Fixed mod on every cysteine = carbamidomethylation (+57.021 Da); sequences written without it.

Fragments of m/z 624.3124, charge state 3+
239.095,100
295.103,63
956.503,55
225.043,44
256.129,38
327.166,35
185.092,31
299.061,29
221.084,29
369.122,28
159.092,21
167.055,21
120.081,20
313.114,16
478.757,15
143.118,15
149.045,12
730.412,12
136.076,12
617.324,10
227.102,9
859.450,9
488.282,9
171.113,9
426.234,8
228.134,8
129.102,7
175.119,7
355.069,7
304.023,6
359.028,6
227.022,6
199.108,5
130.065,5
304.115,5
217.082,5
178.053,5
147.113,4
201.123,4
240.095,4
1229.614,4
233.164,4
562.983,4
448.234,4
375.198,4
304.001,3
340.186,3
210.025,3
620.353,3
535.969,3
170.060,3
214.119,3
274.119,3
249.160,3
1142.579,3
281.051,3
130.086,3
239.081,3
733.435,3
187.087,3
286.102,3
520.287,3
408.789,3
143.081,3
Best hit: [Acetyl]-AAAAVSESWPELELAER (confident, 99%)
Molecular formula: C82H127N21O29
Cleavages seen: 13 of 16
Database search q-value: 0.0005
Source protein: Leucine-rich repeat-containing protein 47 (LRRC47, Q8N1G4)
Residues: 2-18
Taxon: Homo sapiens
Measured neutral mass: 1869.915 Da
Peak identities: 956.503 (y8), 256.129 (b3), 327.166 (b4), 185.092 (b2), 159.092 (immonium W), 478.757 (y8++), 730.412 (y6), 617.324 (y5), 859.450 (y7), 488.282 (y4), 426.234 (b5), 228.134 (a3), 175.119 (y1), 304.115 (internal SES), 1229.614 (y10), 375.198 (y3), 340.186 (internal PEL), 214.119 (internal AAA), 1142.579 (y9), 286.102 (internal SES-H2O)

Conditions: Sample organism: Homo sapiens. Sample conditions: material: oocyte (single cell); time: germinal vesicle stage; treatment: none (immature). The protein sample was treated with trypsin for digestion. Measured on Q Exactive HF (HCD).